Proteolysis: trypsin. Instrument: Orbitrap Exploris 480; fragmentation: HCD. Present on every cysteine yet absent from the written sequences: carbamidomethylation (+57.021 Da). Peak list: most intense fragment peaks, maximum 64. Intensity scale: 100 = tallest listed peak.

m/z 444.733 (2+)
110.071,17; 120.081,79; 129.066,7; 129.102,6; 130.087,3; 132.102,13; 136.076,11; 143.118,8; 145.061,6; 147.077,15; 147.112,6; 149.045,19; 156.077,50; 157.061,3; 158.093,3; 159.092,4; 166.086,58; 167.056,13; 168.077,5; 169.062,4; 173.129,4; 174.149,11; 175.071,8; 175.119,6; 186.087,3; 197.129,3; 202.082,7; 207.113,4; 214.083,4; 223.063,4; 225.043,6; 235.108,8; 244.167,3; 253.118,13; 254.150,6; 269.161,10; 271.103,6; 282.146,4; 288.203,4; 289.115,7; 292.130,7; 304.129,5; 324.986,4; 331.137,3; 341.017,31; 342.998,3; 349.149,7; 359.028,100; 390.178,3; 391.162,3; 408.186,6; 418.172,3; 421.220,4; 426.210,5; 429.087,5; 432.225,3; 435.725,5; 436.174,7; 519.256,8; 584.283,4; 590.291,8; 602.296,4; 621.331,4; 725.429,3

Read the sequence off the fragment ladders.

The precursor at m/z 444.733 with charge 2+ has a neutral mass of 887.451 Da.

y fragments, read from the C-terminus, starting with one water and one proton (19.018):
y1 156.077: +137.059 = H
y2 269.161: +113.084 = L/I
y3 432.225: +163.064 = Y
y4 519.256: +87.031 = S
y5 590.291: +71.035 = A
Delta (MH+ - last y): 298.17 = a stretch of undetermined residues

That gives (298.17 Da)ASYLH; these steps do not settle the rest. Read L as L or I.

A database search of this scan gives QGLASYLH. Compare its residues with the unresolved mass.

QGL accounts for the 298.17 gap (calc. 298.164).
Its calculated mass is 887.450 Da, and the precursor gives 887.451.

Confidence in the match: very strong, 99%
Ion assignments:
110.071  immonium H
136.076  immonium Y
156.077  y1
158.093  a2
168.077  b2-H2O
169.062  b2-NH3
186.087  b2
269.161  y2
282.146  b3-NH3
432.225  y3
435.725  precursor-H2O 2+
519.256  y4
590.291  y5
602.296  b6-H2O